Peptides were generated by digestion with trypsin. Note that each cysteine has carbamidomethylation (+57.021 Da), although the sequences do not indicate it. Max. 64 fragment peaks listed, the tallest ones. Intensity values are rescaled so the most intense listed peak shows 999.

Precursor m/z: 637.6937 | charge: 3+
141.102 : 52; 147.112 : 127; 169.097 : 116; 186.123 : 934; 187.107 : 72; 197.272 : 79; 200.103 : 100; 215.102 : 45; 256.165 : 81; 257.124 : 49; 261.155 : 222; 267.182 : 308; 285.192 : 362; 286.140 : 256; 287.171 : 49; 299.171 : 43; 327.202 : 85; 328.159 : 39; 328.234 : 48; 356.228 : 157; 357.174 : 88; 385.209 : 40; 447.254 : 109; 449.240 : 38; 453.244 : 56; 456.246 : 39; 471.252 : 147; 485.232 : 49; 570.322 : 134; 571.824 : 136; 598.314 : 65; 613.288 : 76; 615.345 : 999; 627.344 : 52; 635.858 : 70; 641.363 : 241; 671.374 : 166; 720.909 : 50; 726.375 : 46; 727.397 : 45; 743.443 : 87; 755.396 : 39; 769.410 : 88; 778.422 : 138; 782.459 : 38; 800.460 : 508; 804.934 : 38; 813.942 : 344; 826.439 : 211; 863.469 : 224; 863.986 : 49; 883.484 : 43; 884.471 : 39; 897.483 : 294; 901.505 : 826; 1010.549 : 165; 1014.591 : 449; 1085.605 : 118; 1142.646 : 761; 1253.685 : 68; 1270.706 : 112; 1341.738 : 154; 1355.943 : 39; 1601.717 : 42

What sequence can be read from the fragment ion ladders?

Neutral precursor mass: 1910.059 Da, from m/z 637.6937 at charge 3+.

Start at 19.018 (water plus a proton) and follow the y series from the C-terminus:
y1 147.112: +128.094 = K
y2 261.155: +114.043 = N
y ion 447.254: +186.099 = perhaps W, or S + V (order unknown)
y ion 615.345: +168.091 = perhaps A + P (order unknown)
y ion 743.443: +128.098 = K
y ion 800.460: +57.017 = G
y ion 901.505: +101.045 = T
y ion 1014.591: +113.086 = L/I
y ion 1142.646: +128.055 = perhaps Q, or A + G (order unknown)
y ion 1270.706: +128.060 = Q
y ion 1341.738: +71.032 = A
Mass difference, last y ion to MH+: 569.33 = a gap, not read here

b series, read from the N-terminus, beginning at a proton (1.007):
b2 186.123: +185.116 = perhaps G + K (order unknown)
b3 285.192: +99.069 = V
b4 356.228: +71.036 = A
b5 471.252: +115.024 = D
b6 570.322: +99.070 = V
b7 641.363: +71.041 = A
b8 769.410: +128.047 = Q
b9 826.439: +57.029 = G
b10 897.483: +71.044 = A
b11 1010.549: +113.066 = L/I

Putting the steps together: [185.116 Da]VADVAQGALTGK[168.091 Da][186.099 Da]NK. This is not a full sequence. Read L as L or I.

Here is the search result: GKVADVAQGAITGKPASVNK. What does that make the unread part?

185.116: GK, 185.116 by calculation
168.091: PA, 168.090 by calculation
186.099: SV, 186.100 by calculation
Calculated mass 1910.059 Da; observed 1910.059 Da.

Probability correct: 99%
Peaks accounted for: y1 = 147.112 | b2-NH3 = 169.097 | b2 = 186.123 | internal SV = 187.107 | internal AQ = 200.103 | internal DV = 215.102 | internal AQG = 257.124 | y2 = 261.155 | b3-H2O = 267.182 | b3 = 285.192 | internal VAD = 286.140 | internal TGK = 287.171 | y6-H2O(2+) = 299.171 | internal AQGA = 328.159 | a4 = 328.234 | b4 = 356.228 | internal ADVA = 357.174 | b8(2+) = 385.209 | y4 = 447.254 | b10(2+) = 449.240 | b5-H2O = 453.244 | b5 = 471.252 | b6 = 570.322 | y12(2+) = 571.824 | y6-NH3 = 598.314 | y6 = 615.345 | y13-NH3(2+) = 627.344 | y13(2+) = 635.858 | b7 = 641.363 | y14(2+) = 671.374 | y15(2+) = 720.909 | y7 = 743.443 | b8 = 769.410 | y16(2+) = 778.422 | y8-H2O = 782.459 | y8 = 800.460 | y17-H2O(2+) = 804.934 | y17(2+) = 813.942 | b9 = 826.439 | y18(2+) = 863.469 | y9-H2O = 883.484 | y9-NH3 = 884.471 | b10 = 897.483 | y9 = 901.505 | b11 = 1010.549 | y10 = 1014.591 | y12 = 1142.646 | y13-NH3 = 1253.685 | y13 = 1270.706 | y14 = 1341.738